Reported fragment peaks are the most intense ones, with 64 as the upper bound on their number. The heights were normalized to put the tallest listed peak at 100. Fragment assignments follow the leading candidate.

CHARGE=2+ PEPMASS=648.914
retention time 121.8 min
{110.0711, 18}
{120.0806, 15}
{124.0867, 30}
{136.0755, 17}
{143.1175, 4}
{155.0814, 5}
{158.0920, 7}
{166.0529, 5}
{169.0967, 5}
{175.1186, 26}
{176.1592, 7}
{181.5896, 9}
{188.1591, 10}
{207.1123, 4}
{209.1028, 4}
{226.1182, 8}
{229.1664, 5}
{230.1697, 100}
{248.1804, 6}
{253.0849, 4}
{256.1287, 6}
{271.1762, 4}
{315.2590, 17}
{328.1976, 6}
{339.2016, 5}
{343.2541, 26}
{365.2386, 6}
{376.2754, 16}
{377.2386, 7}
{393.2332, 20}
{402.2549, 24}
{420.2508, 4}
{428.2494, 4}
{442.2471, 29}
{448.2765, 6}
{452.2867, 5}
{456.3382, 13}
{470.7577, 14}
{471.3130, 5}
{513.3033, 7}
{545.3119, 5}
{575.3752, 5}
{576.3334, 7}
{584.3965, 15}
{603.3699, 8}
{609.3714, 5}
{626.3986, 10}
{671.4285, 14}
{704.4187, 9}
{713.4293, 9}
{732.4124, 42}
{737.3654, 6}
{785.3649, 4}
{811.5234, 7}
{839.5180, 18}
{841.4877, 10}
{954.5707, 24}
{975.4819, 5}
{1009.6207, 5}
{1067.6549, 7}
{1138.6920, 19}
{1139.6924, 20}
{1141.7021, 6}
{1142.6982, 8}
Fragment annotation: y1 +R (175.1186), y6 (626.3986), y7 +S (713.4293), y8 +Q (841.4877), y9 +L (954.5707), b1 +[TMT6plex]-I (343.2541), b2 +L (456.3382), b3 +Q (584.3965), b4 +S (671.4285), b6 +PA (839.5180), b8 +LG (1009.6207), y1-NH3 (158.0920), y2-NH3 (271.1762), y3-NH3 (328.1976), y6-NH3 (609.3714), a1 (315.2590), a6 (811.5234), internal-SPA (256.1287), internal-PALG (339.2016), internal-PALGL (452.2867), cleaved tag (230.1697)
Best match: [TMT6plex]-ILQSPALGLR
Est. probability: 99%
Modifications: a TMT 6/10/11-plex tag on the N-terminus; Chemical formula: C56[13C]4H106N15[15N]O15; Monoisotopic mass: 1295.8128 Da; Backbone bonds with an ion: 7 of 9; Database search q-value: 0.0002

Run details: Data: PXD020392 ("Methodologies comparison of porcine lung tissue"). The sample is from Sus scrofa domesticus. Recorded for this sample: material: lung tissue; tmt mix: control and hydrogen sulfide inhalation lung samples; fraction: fraction 4. Proteins were cut into peptides with trypsin. The mass spectrometer used was Orbitrap Fusion Lumos, with HCD as the fragmentation method.